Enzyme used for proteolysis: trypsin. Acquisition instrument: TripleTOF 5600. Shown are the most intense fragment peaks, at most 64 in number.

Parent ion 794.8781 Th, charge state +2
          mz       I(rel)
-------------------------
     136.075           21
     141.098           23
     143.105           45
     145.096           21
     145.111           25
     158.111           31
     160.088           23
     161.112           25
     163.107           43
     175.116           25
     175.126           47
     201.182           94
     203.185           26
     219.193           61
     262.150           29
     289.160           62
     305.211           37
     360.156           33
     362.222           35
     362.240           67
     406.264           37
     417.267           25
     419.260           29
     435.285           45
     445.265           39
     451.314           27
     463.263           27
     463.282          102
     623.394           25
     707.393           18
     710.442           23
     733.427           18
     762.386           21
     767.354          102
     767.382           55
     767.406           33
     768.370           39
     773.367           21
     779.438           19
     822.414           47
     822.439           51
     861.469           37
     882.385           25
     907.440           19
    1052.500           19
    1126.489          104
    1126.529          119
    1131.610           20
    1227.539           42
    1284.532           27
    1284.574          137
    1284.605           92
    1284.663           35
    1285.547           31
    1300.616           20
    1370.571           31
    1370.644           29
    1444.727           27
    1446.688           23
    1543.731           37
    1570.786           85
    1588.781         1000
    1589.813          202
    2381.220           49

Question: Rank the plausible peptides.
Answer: (+304.21)-GTPFDFTTENR
Assignment confidence: very high, 99%
Close rivals: none

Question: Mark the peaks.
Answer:
175.116	y1
289.160	y2
305.211	whole tag
362.240	b1
435.285	a2
445.265	b2-H2O
463.282	b2
707.393	b4
767.382	y6
822.439	b5
882.385	y7
1052.500	b7-H2O
1126.529	y9
1227.539	y10
1300.616	b9
1588.781	precursor

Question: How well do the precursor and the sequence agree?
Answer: Calculated m/z 794.8991 implies an error of -26.4 ppm.

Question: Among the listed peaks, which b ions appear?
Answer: b1, b2, b4, b5 and b9.

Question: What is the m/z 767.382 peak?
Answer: m/z 767.382 is labelled y6, which refers to the last 6 residues (FTTENR), charge 1+.

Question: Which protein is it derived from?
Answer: Aldose 1-epimerase (Ahy_B05g075352, A0A444Z123), residues 215 to 225.